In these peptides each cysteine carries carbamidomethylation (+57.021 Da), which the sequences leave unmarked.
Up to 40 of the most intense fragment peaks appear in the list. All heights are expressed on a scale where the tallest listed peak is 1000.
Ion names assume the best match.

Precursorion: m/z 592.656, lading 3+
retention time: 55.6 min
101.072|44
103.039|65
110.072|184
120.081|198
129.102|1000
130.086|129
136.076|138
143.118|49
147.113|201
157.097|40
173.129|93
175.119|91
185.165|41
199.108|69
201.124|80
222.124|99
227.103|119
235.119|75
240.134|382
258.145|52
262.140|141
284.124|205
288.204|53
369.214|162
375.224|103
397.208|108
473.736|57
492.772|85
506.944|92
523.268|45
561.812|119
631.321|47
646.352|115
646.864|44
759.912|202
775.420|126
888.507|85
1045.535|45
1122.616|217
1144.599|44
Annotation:
| m/z | ion |
|---|---|
| 110.072 | Imm-H |
| 129.102 | y1-18 |
| 130.086 | y1-17 |
| 147.113 | y1 |
| 240.134 | b2-18 |
| 258.145 | b2 |
| 262.140 | y2 |
| 284.124 | int. PEG |
| 375.224 | y3 |
| 397.208 | int. PEGL |
| 506.944 | y14^3 |
| 561.812 | y10^2 |
| 631.321 | int. PEGLPH |
| 646.864 | y12^2 |
| 759.912 | y14^2 |
| 775.420 | y7 |
| 888.507 | y8 |
| 1122.616 | y10 |
Top hit: Q[+0.9840]KPEGLPHISDVVLDK
Probability correct: 99%
Not ruled out: none
Modifications: deamidation on Q1; Molecular formula: C79H130N20O26; Intensity explained: 66%; Bond coverage: 8 of 15

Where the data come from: Organism(s): Homo sapiens. Fragmentation = HCD.